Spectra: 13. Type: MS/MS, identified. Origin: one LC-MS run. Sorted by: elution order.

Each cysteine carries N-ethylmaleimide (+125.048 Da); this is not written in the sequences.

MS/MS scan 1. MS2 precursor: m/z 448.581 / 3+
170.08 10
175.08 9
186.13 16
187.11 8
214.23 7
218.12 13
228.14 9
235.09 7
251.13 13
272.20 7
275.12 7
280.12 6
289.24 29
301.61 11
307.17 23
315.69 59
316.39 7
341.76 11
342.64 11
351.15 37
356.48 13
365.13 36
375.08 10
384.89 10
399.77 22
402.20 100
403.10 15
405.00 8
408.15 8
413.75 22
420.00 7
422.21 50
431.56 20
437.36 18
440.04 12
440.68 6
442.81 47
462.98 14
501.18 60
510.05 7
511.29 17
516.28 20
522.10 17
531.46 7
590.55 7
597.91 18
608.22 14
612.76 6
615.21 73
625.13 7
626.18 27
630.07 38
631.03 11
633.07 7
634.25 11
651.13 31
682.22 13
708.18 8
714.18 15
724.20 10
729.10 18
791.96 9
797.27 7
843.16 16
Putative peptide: GAHHLNVNVLNR (99%)
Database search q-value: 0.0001
Peak identities: 175.08: y1; 251.13: y4++; 315.69: b6++; 365.13: b7++; 375.08: a4; 402.20: y3; 422.21: b8++; 442.81: precursor-H2O+++; 501.18: y4; 516.28: b5; 608.22: y10++; 615.21: y5; 630.07: b6; 631.03: b6 13C; 714.18: y6; 729.10: b7; 843.16: b8

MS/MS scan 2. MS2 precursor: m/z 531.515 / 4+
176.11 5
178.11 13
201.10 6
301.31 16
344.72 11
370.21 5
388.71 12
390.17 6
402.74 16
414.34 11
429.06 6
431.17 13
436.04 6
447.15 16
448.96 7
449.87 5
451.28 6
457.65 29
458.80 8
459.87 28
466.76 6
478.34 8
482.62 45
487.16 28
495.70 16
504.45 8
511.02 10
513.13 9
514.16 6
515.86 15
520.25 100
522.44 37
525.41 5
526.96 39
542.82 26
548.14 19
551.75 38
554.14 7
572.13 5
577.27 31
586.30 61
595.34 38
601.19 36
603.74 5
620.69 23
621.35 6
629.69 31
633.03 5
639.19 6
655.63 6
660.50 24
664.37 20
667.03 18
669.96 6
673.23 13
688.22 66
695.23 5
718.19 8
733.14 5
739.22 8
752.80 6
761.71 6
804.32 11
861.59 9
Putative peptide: RVLGQLHGGPSSCSATGTNR (99%)
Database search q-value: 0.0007
Peak identities: 390.17: y3; 402.74: b7++; 429.06: y4-H2O; 431.17: b8++; 447.15: y4; 459.87: b9++; 511.02: y9++; 526.96: precursor-H2O++++; 542.82: b11-H2O++; 548.14: y5; 551.75: b11++; 554.14: b5; 586.30: b12-H2O++; 595.34: b12++; 660.50: y13++; 752.80: b14++; 804.32: b7; 861.59: b8

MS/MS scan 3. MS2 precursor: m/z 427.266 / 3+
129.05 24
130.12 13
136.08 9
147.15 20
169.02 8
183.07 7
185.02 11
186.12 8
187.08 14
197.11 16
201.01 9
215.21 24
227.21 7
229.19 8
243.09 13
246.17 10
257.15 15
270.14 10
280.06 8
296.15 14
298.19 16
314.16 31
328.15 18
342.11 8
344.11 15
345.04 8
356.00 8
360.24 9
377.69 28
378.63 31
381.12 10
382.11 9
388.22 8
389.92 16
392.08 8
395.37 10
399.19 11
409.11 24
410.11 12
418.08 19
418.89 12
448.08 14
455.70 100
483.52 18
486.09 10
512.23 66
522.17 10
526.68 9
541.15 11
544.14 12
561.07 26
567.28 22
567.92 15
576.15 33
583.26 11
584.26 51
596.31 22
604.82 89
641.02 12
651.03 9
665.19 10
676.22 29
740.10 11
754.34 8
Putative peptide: AGQIGLRPGIAVK (99%)
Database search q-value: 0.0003
Peak identities: 147.15: y1; 229.19: a3 or y2-NH3; 246.17: y2; 257.15: b3; 455.70: y9++; 512.23: y10++; 576.15: y11++; 584.26: y6; 604.82: y12++

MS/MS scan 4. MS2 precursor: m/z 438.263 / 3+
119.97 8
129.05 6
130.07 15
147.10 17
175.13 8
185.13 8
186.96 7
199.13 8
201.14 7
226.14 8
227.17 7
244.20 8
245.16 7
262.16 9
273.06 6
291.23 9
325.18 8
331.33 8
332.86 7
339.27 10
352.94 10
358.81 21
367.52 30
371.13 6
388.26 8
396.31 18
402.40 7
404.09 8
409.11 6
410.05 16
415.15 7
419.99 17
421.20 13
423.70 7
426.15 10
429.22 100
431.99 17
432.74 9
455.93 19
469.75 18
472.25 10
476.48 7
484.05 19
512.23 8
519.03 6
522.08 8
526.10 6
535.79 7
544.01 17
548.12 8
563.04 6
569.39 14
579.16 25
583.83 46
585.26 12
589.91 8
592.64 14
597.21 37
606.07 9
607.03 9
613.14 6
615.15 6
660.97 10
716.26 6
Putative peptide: TRIIIHGFIDK (99%)
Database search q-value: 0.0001
Peak identities: 119.97: Imm-F; 147.10: y1; 358.81: y6++ or b6-H2O++; 367.52: b6++; 371.13: b3; 396.31: b7++; 415.15: y7++; 469.75: b8++; 484.05: b4; 522.08: y4; 579.16: y5; 583.83: b10++; 597.21: b5; 716.26: y6

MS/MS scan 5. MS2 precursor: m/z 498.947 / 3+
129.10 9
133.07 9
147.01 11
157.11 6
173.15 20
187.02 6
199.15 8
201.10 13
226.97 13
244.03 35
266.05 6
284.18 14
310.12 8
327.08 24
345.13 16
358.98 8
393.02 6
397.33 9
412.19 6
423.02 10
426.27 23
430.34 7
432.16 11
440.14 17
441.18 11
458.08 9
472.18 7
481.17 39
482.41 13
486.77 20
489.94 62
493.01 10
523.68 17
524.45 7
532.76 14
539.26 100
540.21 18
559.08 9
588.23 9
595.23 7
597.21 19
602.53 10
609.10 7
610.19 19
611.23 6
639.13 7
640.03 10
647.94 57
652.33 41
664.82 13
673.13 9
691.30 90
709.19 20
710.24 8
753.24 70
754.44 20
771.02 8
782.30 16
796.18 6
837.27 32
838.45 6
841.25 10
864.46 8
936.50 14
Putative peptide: LSTEQVQVNVIHK (99%)
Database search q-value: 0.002
Peak identities: 147.01: y1; 199.15: y3++; 201.10: b2; 266.05: y2-H2O; 397.33: y3; 493.01: precursor-H2O+++; 532.76: y9++; 559.08: b5; 597.21: y10++ or b11-H2O++; 610.19: y5; 611.23: y5 13C; 647.94: y11++; 691.30: y12++; 709.19: y6; 710.24: y6 13C; 837.27: y7; 838.45: y7 13C; 936.50: y8

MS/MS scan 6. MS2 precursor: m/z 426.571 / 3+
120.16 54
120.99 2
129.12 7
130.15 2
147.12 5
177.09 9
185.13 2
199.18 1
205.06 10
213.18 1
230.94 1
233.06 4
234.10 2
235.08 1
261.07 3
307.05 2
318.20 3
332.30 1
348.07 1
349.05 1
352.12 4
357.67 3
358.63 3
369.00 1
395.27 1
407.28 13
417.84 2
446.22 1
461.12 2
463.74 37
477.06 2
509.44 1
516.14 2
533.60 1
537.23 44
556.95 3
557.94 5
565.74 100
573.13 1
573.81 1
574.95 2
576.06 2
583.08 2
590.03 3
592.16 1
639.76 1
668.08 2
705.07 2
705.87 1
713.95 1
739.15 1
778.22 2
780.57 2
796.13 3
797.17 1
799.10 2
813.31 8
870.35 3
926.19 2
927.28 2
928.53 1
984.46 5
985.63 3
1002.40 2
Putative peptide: FGFIVRPEANK (99%)
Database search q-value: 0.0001
Peak identities: 120.16: Imm-F; 129.12: y1-H2O; 147.12: y1; 177.09: a2; 205.06: b2; 261.07: y2; 352.12: b3; 357.67: y6++; 407.28: y7++; 461.12: y4; 463.74: y8++; 537.23: y9++; 565.74: y10++; 813.31: y7

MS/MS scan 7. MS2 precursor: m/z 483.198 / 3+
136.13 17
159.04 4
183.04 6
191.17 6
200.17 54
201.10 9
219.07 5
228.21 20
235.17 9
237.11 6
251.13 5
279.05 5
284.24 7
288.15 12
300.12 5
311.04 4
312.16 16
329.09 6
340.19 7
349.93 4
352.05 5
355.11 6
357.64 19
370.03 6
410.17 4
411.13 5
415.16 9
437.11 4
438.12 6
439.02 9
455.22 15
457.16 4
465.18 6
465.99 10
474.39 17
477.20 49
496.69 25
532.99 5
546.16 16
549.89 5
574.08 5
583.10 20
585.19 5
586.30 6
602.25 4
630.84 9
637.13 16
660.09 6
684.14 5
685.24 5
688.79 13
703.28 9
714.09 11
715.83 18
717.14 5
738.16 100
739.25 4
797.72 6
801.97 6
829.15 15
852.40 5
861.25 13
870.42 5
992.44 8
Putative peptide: QCVYDMCAHK (99%)
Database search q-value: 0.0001
Peak identities: 136.13: Imm-Y; 329.09: a2; 355.11: y3; 357.64: y5++; 415.16: y6++; 438.12: b3-H2O; 439.02: b3-NH3; 477.20: precursor-H2O+++; 496.69: y7++; 546.16: y8++; 583.10: y4; 660.09: y9++; 714.09: y5; 829.15: y6; 992.44: y7

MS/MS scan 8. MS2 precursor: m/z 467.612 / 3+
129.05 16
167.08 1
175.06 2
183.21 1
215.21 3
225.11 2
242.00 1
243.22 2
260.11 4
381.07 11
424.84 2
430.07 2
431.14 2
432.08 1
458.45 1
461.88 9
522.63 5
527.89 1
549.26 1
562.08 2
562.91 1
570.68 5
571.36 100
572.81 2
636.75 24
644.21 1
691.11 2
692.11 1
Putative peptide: KMPIGVMVTLRR (90%)
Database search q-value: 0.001
Peak identities: 175.06: y1; 260.11: b2; 461.88: precursor-H2O+++; 522.63: y9++; 571.36: y10++; 636.75: y11++

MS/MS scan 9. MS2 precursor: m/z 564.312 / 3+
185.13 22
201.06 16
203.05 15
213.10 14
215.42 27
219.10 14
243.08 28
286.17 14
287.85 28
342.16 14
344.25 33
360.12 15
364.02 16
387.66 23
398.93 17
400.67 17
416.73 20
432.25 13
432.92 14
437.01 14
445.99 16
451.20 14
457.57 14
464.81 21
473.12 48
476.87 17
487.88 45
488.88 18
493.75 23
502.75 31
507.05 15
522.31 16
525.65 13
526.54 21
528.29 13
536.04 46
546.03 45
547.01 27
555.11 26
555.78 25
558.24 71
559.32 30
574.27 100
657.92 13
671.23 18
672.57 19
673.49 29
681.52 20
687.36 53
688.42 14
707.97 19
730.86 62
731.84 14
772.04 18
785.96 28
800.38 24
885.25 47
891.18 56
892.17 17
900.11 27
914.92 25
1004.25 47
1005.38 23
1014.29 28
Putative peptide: DDNGRFSVLITGLRK (99%)
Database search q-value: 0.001
Peak identities: 387.66: b7-H2O++; 400.67: y7++; 445.99: b8++; 473.12: y4; 487.88: y13+++; 493.75: y9++ or b9-H2O++; 502.75: b9++; 574.27: y5; 687.36: y6; 688.42: y6 13C; 730.86: y13++; 800.38: y7; 891.18: b8; 892.17: b8 13C; 1004.25: b9; 1005.38: b9 13C

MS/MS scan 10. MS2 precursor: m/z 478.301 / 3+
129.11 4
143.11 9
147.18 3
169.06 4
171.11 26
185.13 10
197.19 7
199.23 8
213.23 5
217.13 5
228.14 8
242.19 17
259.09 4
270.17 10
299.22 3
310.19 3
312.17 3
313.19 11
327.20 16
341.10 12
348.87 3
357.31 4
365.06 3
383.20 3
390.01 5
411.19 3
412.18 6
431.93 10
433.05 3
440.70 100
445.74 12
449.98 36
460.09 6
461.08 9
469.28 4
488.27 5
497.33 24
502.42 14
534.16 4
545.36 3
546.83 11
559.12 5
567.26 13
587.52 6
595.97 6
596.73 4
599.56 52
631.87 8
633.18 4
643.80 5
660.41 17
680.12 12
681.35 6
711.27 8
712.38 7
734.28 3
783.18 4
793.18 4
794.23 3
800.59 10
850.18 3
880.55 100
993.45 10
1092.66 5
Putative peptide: LGAVVIPATHLLTK (99%)
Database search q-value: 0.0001
Peak identities: 129.11: y1-H2O; 143.11: a2; 147.18: y1; 171.11: b2; 242.19: b3; 313.19: a4; 341.10: b4; 431.93: y8-H2O++; 440.70: y8++ or y13+++; 497.33: y9++; 546.83: y10++; 631.87: y12++; 660.41: y13++; 880.55: y8; 993.45: y9; 1092.66: y10

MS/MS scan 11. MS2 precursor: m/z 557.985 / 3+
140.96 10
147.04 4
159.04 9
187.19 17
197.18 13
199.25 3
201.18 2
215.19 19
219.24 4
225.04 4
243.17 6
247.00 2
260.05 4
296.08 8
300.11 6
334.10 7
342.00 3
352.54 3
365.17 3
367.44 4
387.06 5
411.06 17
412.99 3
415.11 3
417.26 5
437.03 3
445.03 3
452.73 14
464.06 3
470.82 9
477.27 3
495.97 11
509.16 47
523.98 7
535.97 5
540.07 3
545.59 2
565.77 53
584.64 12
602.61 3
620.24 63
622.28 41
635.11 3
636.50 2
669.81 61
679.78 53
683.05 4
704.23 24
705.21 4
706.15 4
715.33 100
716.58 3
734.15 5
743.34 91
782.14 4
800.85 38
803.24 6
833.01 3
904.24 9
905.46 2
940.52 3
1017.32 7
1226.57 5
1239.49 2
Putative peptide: EIADLLLAVNRPYGK (99%)
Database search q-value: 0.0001
Peak identities: 147.04: y1; 215.19: b4++; 411.06: b4-H2O or b8-H2O++; 417.26: y7++; 452.73: y8++; 464.06: y4; 509.16: y9++; 523.98: b5-H2O; 565.77: y10++; 620.24: y5; 622.28: y11++; 679.78: y12++; 715.33: y13++; 734.15: y6; 904.24: y8; 1017.32: y9

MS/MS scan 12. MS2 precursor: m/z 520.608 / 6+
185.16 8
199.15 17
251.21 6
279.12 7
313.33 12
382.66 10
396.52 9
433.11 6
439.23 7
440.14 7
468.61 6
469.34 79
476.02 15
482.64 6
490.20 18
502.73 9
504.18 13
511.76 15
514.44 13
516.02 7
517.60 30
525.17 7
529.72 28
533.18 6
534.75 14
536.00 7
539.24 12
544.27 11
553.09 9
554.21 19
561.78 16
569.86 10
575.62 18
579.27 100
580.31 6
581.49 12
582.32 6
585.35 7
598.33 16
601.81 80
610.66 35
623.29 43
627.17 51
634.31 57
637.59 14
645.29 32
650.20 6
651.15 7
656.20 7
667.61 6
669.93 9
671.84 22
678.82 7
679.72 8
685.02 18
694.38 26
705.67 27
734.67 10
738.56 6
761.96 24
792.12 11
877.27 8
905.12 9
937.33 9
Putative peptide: LLSHCLLVTLASHHPADFTPAVHASLDK (99%)
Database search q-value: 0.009
Peak identities: 199.15: a2; 469.34: y9++; 502.73: b8++; 517.60: precursor-H2O^6; 533.18: y5; 610.66: y17+++; 634.31: y18+++; 645.29: b11++ or b17+++; 937.33: y9

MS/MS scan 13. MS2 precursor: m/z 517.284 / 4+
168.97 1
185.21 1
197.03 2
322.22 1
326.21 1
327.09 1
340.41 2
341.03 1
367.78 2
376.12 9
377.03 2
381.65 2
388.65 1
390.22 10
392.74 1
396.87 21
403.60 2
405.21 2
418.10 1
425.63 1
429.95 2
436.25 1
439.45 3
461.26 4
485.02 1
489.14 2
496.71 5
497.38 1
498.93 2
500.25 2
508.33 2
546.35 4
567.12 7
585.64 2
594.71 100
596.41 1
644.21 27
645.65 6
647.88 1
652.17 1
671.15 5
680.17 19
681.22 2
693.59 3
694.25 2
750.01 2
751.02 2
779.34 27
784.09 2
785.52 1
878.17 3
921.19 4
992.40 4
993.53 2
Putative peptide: MGHIQLVVPVAHIWYFR (99%)
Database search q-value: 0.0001
Peak identities: 390.22: b7++; 396.87: y9+++; 429.95: y10+++; 461.26: y6++; 496.71: y7++; 546.35: y8++; 567.12: b5; 594.71: y9++; 644.21: y10++; 645.65: y16+++; 671.15: y4; 680.17: b6; 681.22: b6 13C; 693.59: y11++; 779.34: b7; 878.17: b8; 921.19: y6; 992.40: y7; 993.53: y7 13C

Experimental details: enzyme=trypsin. Acquisition: HCD on Orbitrap Fusion Lumos. Expect fragment mass errors of up to 0.5 m/z.